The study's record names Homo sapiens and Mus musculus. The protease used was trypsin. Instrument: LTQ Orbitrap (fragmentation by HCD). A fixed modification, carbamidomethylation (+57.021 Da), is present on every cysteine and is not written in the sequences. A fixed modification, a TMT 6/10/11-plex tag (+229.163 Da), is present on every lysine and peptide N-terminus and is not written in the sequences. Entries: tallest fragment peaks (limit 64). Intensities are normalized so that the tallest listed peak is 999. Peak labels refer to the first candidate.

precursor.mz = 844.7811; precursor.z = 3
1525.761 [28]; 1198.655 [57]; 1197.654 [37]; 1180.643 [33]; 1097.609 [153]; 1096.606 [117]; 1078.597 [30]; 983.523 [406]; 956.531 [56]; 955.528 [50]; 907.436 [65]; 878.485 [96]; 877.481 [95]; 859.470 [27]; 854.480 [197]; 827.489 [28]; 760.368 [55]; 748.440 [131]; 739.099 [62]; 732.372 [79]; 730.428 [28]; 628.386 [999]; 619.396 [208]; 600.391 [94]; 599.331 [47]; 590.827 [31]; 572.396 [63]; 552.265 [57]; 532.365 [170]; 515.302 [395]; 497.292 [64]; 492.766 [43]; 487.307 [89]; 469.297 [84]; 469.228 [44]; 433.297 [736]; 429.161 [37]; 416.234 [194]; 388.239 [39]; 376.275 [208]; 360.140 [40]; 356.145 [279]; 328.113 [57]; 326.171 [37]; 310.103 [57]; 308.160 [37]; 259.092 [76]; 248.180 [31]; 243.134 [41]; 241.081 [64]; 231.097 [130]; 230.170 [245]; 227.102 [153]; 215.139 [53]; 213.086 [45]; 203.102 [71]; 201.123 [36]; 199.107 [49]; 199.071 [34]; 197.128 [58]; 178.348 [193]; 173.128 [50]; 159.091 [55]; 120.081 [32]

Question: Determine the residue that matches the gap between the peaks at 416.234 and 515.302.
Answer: The interval measures 99.068 and matches valine (V), residue mass 99.068.

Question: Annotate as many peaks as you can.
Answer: 173.128 (internal SL-28), 197.128 (internal IT-18), 199.107 (internal PE-28), 201.123 (internal SL), 203.102 (internal TE-28), 213.086 (internal TE-18), 215.139 (internal IT), 227.102 (internal PE), 230.170 (tag ion), 231.097 (internal TE), 241.081 (internal EE-18), 243.134 (internal EI), 259.092 (internal EE), 356.145 (internal PEE), 360.140 (internal TEE), 376.275 (y1), 388.239 (a2), 416.234 (b2), 433.297 (y2), 469.228 (internal LPEE), 487.307 (a3), 497.292 (b3-18), 515.302 (b3), 532.365 (y3), 600.391 (a4), 619.396 (y4), 628.386 (b4), 730.428 (y5-18), 748.440 (y5), 854.480 (b6), 859.470 (y6-18), 877.481 (y6), 878.485 (y6 M+1), 955.528 (a7), 956.531 (a7 M+1), 983.523 (b7), 1078.597 (b8-18), 1096.606 (b8), 1097.609 (b8 M+1), 1197.654 (b9)

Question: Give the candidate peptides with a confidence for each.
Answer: GEVLPEEITEESLEESVGK (0.99)

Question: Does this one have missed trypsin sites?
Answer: None present.

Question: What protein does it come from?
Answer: Integrator complex subunit 3 (INTS3, Q68E01, Homo sapiens), residues 633 to 651.

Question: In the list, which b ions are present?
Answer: b2, b3, b4, b6, b7, b8 and b9.

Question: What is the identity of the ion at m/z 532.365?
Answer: You are looking at y3 at m/z 532.365, which corresponds to the last 3 residues (VGK), charge 1+.